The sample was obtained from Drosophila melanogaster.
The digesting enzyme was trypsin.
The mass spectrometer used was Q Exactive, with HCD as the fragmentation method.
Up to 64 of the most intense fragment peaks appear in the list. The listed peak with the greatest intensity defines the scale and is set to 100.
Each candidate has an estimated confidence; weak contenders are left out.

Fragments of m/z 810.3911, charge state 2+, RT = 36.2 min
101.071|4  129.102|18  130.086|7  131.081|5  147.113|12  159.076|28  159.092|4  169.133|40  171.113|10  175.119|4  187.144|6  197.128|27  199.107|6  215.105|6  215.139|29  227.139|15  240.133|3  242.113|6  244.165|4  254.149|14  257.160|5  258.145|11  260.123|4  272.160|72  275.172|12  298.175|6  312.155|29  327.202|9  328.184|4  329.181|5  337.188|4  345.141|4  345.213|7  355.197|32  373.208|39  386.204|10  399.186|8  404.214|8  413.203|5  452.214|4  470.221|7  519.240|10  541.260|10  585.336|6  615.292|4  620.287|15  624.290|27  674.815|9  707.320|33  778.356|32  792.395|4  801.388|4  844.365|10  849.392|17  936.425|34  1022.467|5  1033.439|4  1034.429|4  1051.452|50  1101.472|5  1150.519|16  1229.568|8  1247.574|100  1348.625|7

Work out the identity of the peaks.
y1 147.113 | y2 275.172 | y3 404.214 | y4 519.240 | y5 620.287 | y6 707.320 | y7 778.356 | y8 849.392 | y9 936.425 | y10 1051.452 | y11 1150.519 | y12 1247.574 | y12²⁺ 624.290 | y13 1348.625 | y13²⁺ 674.815 | b2 159.076 | b3 272.160 | b4 373.208 | y1-H2O 129.102 | y1-NH3 130.086 | y2-H2O 257.160 | y2-NH3 258.145 | y3-H2O 386.204 | y10-H2O 1033.439 | y10-NH3 1034.429 | y12-H2O 1229.568 | b3-H2O 254.149 | b4-H2O 355.197 | a2 131.081 | a3 244.165 | a4 345.213 | prec-H2O²⁺ 801.388 | internal-PV-CO 169.133 | internal-GL 171.113 | internal-LT-CO 187.144 | internal-PV 197.128 | internal-TP 199.107 | internal-LT 215.139 | internal-AST-H2O 242.113 | internal-AST 260.123 | internal-TPV 298.175 | internal-PVD 312.155 | internal-DSAA 345.141 | internal-PVDS 399.186 | internal-TPVD 413.203 | internal-PVDSA 470.221 | internal-PVDSAA 541.260 | imm(Q) 101.071

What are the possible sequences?
TGLTPVDSAASTDEQK, 0.99

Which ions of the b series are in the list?
b2, b3 and b4.

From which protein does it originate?
GH11341p (Rpn5, Q9V3Z4), residues 257 to 272.

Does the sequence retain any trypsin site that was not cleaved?
The peptide contains none.

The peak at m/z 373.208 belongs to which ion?
The ion at m/z 373.208 is b4, corresponding to the first 4 residues (TGLT), charge 1+.